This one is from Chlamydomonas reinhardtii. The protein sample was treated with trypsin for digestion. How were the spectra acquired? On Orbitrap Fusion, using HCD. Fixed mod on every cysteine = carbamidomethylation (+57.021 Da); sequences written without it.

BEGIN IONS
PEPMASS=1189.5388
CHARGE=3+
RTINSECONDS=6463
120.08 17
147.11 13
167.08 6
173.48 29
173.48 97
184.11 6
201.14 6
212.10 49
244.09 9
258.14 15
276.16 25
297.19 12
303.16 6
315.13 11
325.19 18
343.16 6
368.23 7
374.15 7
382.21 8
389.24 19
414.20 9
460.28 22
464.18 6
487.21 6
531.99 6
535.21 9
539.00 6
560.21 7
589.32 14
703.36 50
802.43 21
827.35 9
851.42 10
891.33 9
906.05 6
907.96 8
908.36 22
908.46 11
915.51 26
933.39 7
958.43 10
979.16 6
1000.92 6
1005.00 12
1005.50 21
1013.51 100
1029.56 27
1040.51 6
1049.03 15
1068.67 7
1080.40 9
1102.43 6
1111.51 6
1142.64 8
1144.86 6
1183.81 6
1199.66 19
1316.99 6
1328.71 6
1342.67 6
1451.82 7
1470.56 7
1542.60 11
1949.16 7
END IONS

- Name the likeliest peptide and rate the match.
  YGQDACNVGDEGGFAPNIGSNDEGLNLVNEAIEK
Probability: 99%
Runners-up: -

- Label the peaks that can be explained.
  y19(2+) (1013.51), y6 (703.36), PN internal (212.10), y9 (1029.56), y8 (915.51), y2 (276.16), y4 (460.28), b8 (908.36), y19-NH3(2+) iso1 (1005.50), y7 (802.43), y11 (1199.66), y3 (389.24), PNI internal (325.19), imm(F) (120.08), y20(2+) (1049.03), y2-H2O (258.14), y5 (589.32), y1 (147.11), y19-NH3(2+) (1005.00), y17(2+) iso1 (908.46), QDA internal (315.13), y16(2+) (851.42), b5 (535.21), EGLN internal (414.20), b10 (1080.40), b8-NH3 (891.33), QD internal (244.09), PNIG internal (382.21), y17(2+) (907.96), y10 (1142.64), CNV internal (374.15), b14 (1470.56), y20-NH3(2+) (1040.51), y12 (1328.71), PN-CO internal (184.11), b4 (464.18), VNE internal (343.16)